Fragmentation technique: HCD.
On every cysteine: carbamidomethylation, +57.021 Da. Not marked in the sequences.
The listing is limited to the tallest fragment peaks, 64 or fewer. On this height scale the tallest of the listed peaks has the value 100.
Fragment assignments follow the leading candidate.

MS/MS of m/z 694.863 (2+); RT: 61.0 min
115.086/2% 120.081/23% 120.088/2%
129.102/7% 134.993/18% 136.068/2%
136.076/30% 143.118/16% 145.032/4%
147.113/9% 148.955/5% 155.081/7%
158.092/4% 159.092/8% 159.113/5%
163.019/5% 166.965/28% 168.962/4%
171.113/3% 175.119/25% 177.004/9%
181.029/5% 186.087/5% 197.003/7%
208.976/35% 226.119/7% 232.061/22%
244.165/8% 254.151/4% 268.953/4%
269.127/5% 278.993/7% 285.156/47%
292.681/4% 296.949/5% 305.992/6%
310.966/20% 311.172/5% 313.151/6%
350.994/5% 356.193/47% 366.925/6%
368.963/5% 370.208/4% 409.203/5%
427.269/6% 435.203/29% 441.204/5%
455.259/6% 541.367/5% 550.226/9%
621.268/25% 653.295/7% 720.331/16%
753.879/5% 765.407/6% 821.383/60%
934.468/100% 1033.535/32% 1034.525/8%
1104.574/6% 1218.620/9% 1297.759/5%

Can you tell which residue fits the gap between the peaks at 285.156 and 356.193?
With a residue mass of 71.037, alanine (A) matches the gap of 71.037.

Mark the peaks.
175.119 -> y1, 435.203 -> y3, 550.226 -> y4, 621.268 -> y5, 720.331 -> y6, 821.383 -> y7, 934.468 -> y8, 1033.535 -> y9, 1104.574 -> y10, 1218.620 -> y11, 171.113 -> b2, 285.156 -> b3, 356.193 -> b4, 455.259 -> b5, 158.092 -> y1-NH3, 143.118 -> a2, 427.269 -> a5, 186.087 -> internal NA

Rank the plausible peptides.
1. AVNAVLTVADMER | confident, 99%

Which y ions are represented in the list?
y1, y3, y4, y5, y6, y7, y8, y9, y10 and y11.

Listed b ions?
b2, b3, b4 and b5.

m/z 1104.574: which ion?
m/z 1104.574 is identified as y10, representing the last 10 residues (AVLTVADMER), charge 1+.